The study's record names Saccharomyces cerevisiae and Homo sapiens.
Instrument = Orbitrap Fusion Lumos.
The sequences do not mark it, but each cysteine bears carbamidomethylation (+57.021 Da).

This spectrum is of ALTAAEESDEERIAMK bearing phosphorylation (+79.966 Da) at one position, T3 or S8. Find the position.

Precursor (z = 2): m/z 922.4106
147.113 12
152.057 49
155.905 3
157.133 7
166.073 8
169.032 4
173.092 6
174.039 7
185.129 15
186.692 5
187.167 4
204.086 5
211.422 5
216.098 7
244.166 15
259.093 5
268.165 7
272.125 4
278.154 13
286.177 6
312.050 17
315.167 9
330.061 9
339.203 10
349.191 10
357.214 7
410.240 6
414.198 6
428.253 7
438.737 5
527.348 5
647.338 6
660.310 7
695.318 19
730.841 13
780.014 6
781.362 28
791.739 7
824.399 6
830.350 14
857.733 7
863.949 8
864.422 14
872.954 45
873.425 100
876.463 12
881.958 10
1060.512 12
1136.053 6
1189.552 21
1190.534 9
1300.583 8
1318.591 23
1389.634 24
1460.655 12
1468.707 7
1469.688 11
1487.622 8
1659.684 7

The ion evidence from b4 at 357.214, b5 at 428.253 and y12 at 1487.622 matches a modified S8 and not a modification on T3. Modified at S8: ALTAAEES(+79.97)DEERIAMK.

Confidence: high
Annotated peaks: 147.113 (y1), 278.154 (y2), 349.191 (y3), 876.463 (y7), 1487.622 (y12), 1659.684 (y14), 830.350 (y14++), 185.129 (b2), 286.177 (b3), 357.214 (b4), 428.253 (b5), 1060.512 (y9-H3PO4), 1189.552 (y10-H3PO4), 1318.591 (y11-H3PO4), 1389.634 (y12-H3PO4), 695.318 (y12-H3PO4++), 730.841 (y13-H3PO4++), 781.362 (y14-H3PO4++), 268.165 (b3-H2O), 339.203 (b4-H2O), 410.240 (b5-H2O), 1468.707 (b14-H3PO4), 157.133 (a2), 873.425 (prec-H3PO4++), 173.092 (TA internal), 259.093 (EE internal), 272.125 (AAE internal), 1469.688 (b14-H3PO4 M+1)